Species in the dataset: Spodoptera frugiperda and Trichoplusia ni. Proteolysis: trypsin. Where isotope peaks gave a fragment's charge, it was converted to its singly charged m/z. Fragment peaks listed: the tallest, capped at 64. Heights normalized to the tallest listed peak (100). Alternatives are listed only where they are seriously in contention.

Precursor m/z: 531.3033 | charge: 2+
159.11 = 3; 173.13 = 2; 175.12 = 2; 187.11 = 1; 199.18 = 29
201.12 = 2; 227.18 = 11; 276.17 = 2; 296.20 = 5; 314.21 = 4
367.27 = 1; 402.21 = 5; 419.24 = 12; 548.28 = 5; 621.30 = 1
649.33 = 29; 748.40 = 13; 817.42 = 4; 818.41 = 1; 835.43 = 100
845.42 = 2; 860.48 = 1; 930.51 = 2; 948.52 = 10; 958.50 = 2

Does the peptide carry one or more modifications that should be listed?
No reportable modification.

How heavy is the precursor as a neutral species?
Neutral mass: 1060.592 Da; formula: (m/z − 1.00728) × 2.

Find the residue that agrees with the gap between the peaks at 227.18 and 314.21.
The two peaks differ by 87.03; this matches serine (S), residue mass 87.03.

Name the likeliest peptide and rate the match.
LLSVTEPFR, probability 99%

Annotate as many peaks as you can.
159.11 = internal SV-CO, 173.13 = internal LS-CO, 175.12 = y1, 187.11 = internal SV, 199.18 = a2, 201.12 = internal LS, 227.18 = b2, 296.20 = b3-H2O, 314.21 = b3, 402.21 = y3-NH3, 419.24 = y3, 548.28 = y4, 649.33 = y5, 748.40 = y6, 817.42 = y7-H2O, 818.41 = y7-NH3, 835.43 = y7, 930.51 = y8-H2O, 948.52 = y8

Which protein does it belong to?
Glucosidase 2 subunit beta (LOC118269710, A0A2H1VSG9, Spodoptera frugiperda), residues 490 to 498; it is shared, with other genes numbering 1.

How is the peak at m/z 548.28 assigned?
The peak at m/z 548.28 is the ion y4, which here means the last 4 residues (EPFR), charge 1+.

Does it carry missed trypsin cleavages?
Zero missed sites.

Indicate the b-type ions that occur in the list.
b2 and b3.